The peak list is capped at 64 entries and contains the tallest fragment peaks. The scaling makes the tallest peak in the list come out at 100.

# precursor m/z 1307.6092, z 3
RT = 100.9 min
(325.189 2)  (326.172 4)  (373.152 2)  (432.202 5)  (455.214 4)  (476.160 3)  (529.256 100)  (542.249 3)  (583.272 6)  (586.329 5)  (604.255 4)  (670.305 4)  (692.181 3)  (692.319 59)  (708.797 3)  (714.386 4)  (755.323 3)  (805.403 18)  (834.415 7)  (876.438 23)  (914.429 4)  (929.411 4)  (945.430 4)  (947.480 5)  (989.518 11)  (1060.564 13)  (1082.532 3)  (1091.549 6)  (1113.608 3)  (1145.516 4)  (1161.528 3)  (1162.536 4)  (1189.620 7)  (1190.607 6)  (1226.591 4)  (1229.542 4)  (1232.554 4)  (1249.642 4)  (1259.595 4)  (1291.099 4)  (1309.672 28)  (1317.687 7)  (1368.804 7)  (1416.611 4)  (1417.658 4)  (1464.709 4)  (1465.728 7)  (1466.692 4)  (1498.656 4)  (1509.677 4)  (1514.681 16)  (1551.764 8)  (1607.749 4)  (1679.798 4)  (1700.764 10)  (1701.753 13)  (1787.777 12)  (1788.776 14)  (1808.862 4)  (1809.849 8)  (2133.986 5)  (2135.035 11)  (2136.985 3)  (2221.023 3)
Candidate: SDSADKPIDNDAEGVWSPDIEQSFQEALAIYPPCGR (confidence 90%)
Modified residues: none | Elemental formula: C170H254N44O61S | Monoisotopic mass: 3919.7847 Da | Intensity explained: 67% | Source protein: Transcriptional enhancer factor TEF-1 (Tead1, P30051) | Precursor neutral mass: 3919.806 Da
Fragment annotation: 432.202 y4, 529.256 y5 +P, 692.319 y6 +Y, 805.403 y7 +I, 876.438 y8 +A, 989.518 y9 +L, 1060.564 y10 +A, 1189.620 y11 +E, 1317.687 y12 +Q, 1464.709 y13 +F, 1551.764 y14 +S, 1679.798 y15 +Q, 1808.862 y16 +E, 2133.986 y19 +PDI, 2221.023 y20 +S, 476.160 b5, 604.255 b6 +K, 929.411 b9 +PID, 1229.542 b12 +NDA, 1514.681 b15 +EGV, 1700.764 b16 +W, 1787.777 b17 +S, 326.172 internal PID, 455.214 internal PDIE, 583.272 internal PDIEQ, 670.305 internal PDIEQS, 1701.753 b16 iso1, 1788.776 b17 iso1

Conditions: The biological material was derived from Mus musculus. Recorded for this sample: material: nuclear extract; extract: GFP-trap immunoprecipitate. Proteolysis was carried out with trypsin. Fragmentation was carried out by HCD, with Q Exactive HF-X as the instrument.